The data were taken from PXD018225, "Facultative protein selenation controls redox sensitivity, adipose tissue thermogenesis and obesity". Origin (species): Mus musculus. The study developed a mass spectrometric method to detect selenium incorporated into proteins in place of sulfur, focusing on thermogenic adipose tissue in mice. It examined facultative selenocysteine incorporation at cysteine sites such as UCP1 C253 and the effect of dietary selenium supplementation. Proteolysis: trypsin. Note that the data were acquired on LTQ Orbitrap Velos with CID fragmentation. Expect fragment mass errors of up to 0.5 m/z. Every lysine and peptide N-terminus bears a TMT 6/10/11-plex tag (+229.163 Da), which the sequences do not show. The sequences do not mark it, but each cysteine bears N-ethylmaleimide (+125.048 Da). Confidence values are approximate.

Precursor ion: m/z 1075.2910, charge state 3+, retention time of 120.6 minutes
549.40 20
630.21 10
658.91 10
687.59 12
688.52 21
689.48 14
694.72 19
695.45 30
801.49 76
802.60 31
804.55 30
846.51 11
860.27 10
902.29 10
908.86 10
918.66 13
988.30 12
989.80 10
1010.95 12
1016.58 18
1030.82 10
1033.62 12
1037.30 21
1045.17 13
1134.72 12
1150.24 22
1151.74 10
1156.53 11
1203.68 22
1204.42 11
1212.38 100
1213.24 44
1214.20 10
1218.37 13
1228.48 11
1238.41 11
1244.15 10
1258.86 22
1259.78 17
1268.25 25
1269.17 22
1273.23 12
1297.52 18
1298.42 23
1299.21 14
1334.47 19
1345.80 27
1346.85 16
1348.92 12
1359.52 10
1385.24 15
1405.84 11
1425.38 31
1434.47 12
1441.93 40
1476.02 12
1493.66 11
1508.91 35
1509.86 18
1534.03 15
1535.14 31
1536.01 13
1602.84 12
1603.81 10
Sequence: IITMLPSSMNAVEVYSGANGILKK [confident, 99%]
PTMs: only the fixed ones | Theoretical neutral mass: 3222.8329 Da | Mass error: +5.7 ppm | Explained intensity: 41% | Bonds covered: 11 of 23 | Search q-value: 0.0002 | From protein: 3-hydroxyisobutyrate dehydrogenase, mitochondrial (Hibadh, Q99L13) | Position in protein: 98-121 | Protein's organism: Mus musculus
Marked peaks: 688.52 is b(4), 801.49 is b(5), 802.60 is b(5) iso1, 804.55 is y(11)^2, 846.51 is y(3) or y(20)^3, 918.66 is y(13)^2, 1010.95 is y(15)^2, 1016.58 is y(5), 1203.68 is b(9), 1212.38 is y(19)^2, 1258.86 is y(8), 1259.78 is y(8) iso1, 1334.47 is y(21)^2, 1345.80 is y(9), 1346.85 is y(9) iso1, 1385.24 is y(22)^2, 1508.91 is y(10), 1509.86 is y(10) iso1